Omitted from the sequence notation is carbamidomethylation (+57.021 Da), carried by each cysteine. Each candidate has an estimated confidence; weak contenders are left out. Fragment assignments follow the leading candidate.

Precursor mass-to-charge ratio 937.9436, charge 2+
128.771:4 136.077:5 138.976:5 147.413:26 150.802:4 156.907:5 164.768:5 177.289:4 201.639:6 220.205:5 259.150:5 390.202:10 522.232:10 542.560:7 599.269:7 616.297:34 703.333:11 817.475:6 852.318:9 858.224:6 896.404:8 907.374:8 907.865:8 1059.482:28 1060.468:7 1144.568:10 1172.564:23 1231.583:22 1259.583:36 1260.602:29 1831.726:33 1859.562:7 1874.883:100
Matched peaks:
136.077  immonium Y
390.202  y3+
522.232  b4+
599.269  y5-NH3+
616.297  y5+
703.333  y6+
896.404  b8+
1059.482  b9+
1144.568  a10+
1172.564  b10+
1259.583  b11+
1874.883  precursor+
Possible peptides:
1) SRYDSISSYISPENEK (confidence 90%)
Modified residues: none
Formula: C80H123N21O31
Calculated mass: 1873.8694 Da
Error: +1.7 ppm
Matched intensity: 57%
Cleavages seen: 6 of 15
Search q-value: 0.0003
Protein match: Glutamate--cysteine ligase (LOC113492726, A0A7E5VCZ2)
Location: 358-373
Protein's organism: Trichoplusia ni
Order taken from the database: S1-D4, S5-S8, P12-E13, N14-K16

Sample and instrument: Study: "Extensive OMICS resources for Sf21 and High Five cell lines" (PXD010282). Organisms in this study: Spodoptera frugiperda and Trichoplusia ni. Experimental condition: strain: High Five; material: cells; extract: tryptic peptides, high pH reversed-phase prefractionated; method: MaxQuant Andromeda peak list, HCD FTMS. Digestion protease: trypsin. The peak lists were processed by MaxQuant, which moves fragments of known charge to their 1+ m/z.